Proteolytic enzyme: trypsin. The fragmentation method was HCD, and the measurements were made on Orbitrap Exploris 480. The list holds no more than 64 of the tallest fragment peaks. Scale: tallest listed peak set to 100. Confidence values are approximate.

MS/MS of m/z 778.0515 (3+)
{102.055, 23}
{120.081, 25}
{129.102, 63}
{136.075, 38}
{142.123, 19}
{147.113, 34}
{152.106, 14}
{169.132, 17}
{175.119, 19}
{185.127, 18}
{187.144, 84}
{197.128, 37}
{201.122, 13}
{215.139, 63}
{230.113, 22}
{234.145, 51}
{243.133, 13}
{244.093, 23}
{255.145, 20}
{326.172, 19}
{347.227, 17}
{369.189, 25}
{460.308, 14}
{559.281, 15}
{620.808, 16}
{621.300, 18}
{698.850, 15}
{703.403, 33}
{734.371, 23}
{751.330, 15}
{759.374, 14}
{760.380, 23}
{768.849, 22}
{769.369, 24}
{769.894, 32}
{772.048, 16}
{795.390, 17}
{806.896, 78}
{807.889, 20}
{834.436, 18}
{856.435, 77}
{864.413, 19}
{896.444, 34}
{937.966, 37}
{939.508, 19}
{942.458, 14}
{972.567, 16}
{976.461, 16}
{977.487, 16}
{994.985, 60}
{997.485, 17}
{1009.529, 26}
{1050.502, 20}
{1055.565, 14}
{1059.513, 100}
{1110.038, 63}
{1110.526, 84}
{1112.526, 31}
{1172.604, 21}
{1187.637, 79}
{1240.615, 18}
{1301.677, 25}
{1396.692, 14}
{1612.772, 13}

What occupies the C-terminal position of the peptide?
It is lysine (K).

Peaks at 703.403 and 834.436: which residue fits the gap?
Delta = 131.033; match: methionine (M) (residue mass 131.040).

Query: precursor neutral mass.
Evaluating 3 × (m/z − 1.00728) gives 2331.133 Da.

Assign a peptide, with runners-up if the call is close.
* LTENYVSEGVKDYMGADIISK: confident

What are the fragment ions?
102.06  imm E
129.10  y1-H2O
136.08  imm Y
147.11  y1
187.14  a2
197.13  b2-H2O
201.12  internal-IS
215.14  b2
234.15  y2
244.09  internal-EN
326.17  b3-H2O
347.23  y3
460.31  y4
620.81  y11^2
621.30  b5
698.85  y13^2
703.40  y7
772.05  precursor-H2O^3
806.90  y15^2
834.44  y8
856.44  y16^2
937.97  y17^2
994.99  y18^2
997.49  y9
1050.50  y19-H2O^2
1059.51  y19^2
1110.04  y20^2
1112.53  y10
1240.62  y11
1396.69  y13
1612.77  y15

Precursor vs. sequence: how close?
m/z calculated: 778.0508. Resulting error: +1.0 ppm.

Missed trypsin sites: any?
The chain stayed uncut after K11, which makes 1.

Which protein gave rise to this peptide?
DNA-directed RNA polymerase subunit beta (rpoB, A0A4Q5HJ40, Bacteroides intestinalis), residues 943 to 963.